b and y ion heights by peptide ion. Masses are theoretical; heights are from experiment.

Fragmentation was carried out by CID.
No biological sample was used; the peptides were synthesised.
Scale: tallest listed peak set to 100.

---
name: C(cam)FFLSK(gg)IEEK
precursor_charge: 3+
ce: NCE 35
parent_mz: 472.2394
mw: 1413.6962
mz: [147.113,259.645,276.155,308.106,380.714,405.198,424.230,449.218,455.175,480.772,505.760,518.282,554.306,568.259,570.281,627.840,634.803,655.291,760.420,847.452,897.429,1010.513]
intensity: [7,5,44,24,35,44,42,21,62,7,2,100,69,49,23,12,11,20,11,9,4,2]
label: ["y1","y4 2+","y2","b2","y5 2+","y3","y6 2+","b6 2+","b3","y7 2+","b7 2+","y4","y8 2+","b4","b8 2+","y9 2+","b9 2+","b5","y5","y6","b6","b7"]

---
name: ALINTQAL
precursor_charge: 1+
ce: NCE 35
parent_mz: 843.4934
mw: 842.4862
mz: [298.213,331.198,412.255,432.245,513.303,546.288,641.362,659.372,712.399]
intensity: [2,2,6,6,21,18,65,19,100]
label: ["b3","y3","b4","y4","b5","y5","b6","y6","b7"]

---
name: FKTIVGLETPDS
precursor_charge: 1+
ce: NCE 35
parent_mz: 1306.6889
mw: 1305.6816
mz: [419.177,589.371,646.392,718.325,759.476,817.394,888.519,930.478,989.567,1031.526,1086.619,1201.646]
intensity: [1,7,3,3,19,6,32,2,100,4,2,44]
label: ["y4","b5","b6","y7","b7","y8","b8","y9","b9","y10","b10","b11"]

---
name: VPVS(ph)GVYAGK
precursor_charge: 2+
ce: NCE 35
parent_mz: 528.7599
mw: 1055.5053
mz: [197.128,275.171,430.699,438.235,479.226,520.217,594.325,619.285,761.323,860.391,957.444]
intensity: [1,2,8,4,100,16,2,1,2,3,1]
label: ["b2","y3","y8 2+","y4","y9 2+","b5","y6","b6","y7","y8","y9"]

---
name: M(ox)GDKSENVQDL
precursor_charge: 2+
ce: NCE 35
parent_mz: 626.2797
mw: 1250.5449
mz: [247.129,320.091,375.187,389.655,439.190,448.186,474.256,503.219,535.218,552.762,560.732,588.299,664.261,717.341,778.304,804.373,877.372,1005.431,1047.495,1104.517,1120.458]
intensity: [9,1,14,3,9,2,5,32,3,15,100,7,8,1,12,2,46,30,1,1,2]
label: ["y2","b3","y3","b7 2+","b8 2+","b4","y4","b9 2+","b5","y10 2+","b10 2+","y5","b6","y6","b7","y7","b8","b9","y9","y10","b10"]

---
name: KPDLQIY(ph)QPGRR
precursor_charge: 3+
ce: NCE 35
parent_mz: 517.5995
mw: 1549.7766
mz: [175.119,194.624,226.155,243.151,291.666,307.180,331.220,341.182,388.242,428.695,454.266,469.723,485.294,549.266,582.325,605.808,610.789,613.353,663.322,688.840,695.409,711.848,856.383,938.438,969.467,1066.497]
intensity: [10,2,9,24,1,7,4,5,6,7,8,7,74,2,6,46,2,5,76,9,6,100,9,5,4,7]
label: ["y1","y3 2+","b2","y4 2+","b5 2+","y5 2+","y2","b3","y3","y6 2+","b4","b7 2+","y4","y8 2+","b5","y9 2+","b10 2+","y5","y10 2+","b11 2+","b6","y11 2+","y6","b7","y7","b8"]

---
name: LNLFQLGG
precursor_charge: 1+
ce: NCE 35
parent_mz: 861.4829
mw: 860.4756
mz: [341.218,374.203,488.287,521.272,616.345,634.356,729.429,786.451]
intensity: [4,6,4,5,35,6,100,30]
label: ["b3","y4","b4","y5","b5","y6","b6","b7"]

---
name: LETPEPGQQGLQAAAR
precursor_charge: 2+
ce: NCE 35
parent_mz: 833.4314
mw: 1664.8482
mz: [317.193,344.182,388.230,516.289,548.797,570.277,661.844,686.394,712.368,776.889,814.453,852.410,942.512,980.468,999.533,1096.586,1150.574,1225.628,1278.632,1322.681,1349.670,1420.707,1491.744]
intensity: [2,4,3,4,35,11,100,8,61,1,8,2,1,3,1,58,3,2,3,6,2,3,2]
label: ["y3","b3","y4","y5","y11 2+","b5","y13 2+","y7","y14 2+","y15 2+","y8","b8","y9","b9","y10","y11","b11","y12","b12","y13","b13","b14","b15"]